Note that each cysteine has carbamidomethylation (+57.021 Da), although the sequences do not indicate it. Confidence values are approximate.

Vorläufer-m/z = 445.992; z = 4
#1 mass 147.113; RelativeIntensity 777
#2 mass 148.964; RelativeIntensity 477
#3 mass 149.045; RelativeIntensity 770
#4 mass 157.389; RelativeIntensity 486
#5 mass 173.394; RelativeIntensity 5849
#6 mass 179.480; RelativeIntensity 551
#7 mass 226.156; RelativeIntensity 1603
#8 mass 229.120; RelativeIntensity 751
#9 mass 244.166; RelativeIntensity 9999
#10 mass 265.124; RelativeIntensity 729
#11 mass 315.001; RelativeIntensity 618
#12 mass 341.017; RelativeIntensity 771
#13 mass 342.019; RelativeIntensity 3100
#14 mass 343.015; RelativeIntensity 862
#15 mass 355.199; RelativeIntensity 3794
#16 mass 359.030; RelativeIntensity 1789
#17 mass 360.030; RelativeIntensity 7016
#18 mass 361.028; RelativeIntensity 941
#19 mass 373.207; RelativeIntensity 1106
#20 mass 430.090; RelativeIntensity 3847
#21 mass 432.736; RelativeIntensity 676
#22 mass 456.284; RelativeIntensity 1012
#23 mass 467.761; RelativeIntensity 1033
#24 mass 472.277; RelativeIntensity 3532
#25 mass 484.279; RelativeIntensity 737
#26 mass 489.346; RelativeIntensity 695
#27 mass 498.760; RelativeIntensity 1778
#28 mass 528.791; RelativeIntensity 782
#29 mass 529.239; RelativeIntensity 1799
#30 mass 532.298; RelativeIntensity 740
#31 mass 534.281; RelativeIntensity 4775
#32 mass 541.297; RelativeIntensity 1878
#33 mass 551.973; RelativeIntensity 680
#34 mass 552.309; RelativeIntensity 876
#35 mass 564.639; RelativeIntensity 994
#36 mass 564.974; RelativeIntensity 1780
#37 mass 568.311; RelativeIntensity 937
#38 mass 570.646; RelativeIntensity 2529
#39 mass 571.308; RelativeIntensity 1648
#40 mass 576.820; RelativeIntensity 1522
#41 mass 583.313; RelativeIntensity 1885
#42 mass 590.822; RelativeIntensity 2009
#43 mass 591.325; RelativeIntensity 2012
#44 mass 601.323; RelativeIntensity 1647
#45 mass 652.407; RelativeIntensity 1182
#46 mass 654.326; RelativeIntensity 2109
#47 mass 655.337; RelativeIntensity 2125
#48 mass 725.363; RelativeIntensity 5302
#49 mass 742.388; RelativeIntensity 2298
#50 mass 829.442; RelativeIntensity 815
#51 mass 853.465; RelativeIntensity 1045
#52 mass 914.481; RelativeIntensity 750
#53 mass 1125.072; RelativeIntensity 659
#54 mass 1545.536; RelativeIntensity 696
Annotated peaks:
244.17,y2
725.36,b7
534.28,b10(2+)
355.20,y3-H2O
472.28,y4
570.65,y15(3+)
655.34,b12(2+)
591.33,b11(2+) 13C
590.82,b11(2+)
583.31,y5-H2O
529.24,b5
601.32,y5
226.16,y2-H2O
652.41,int. PVKVDL
373.21,y3
853.47,b8
467.76,b9-H2O(2+)
456.28,int. KVDL
829.44,y7
528.79,y9(2+)
147.11,y1
229.12,int. DL
265.12,b5(2+)
Candidate peptides:
* AGDREPVKVDLEVEPK | almost certain, 99%
Mods: none
Calculated mass: 1779.9367 Da
Share of listed intensity explained: 52%
Backbone bonds with an ion: 11 of 15
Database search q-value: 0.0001
Organism: Ferrimicrobium acidiphilum
Neutral mass: 1779.939 Da
Order not shown by the fragments: G2-E5, P6-V7

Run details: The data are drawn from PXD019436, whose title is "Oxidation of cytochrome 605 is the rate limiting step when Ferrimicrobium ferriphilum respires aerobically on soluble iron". Taxon: Ferrimicrobium acidiphilum DSM 19497. Recorded for this sample: run type: fraction series; strain: DSM 19497; material: cells; fraction: basic reverse phase fraction 04. Proteins were subjected to digestion with trypsin. Run on Orbitrap Fusion, fragmented with HCD.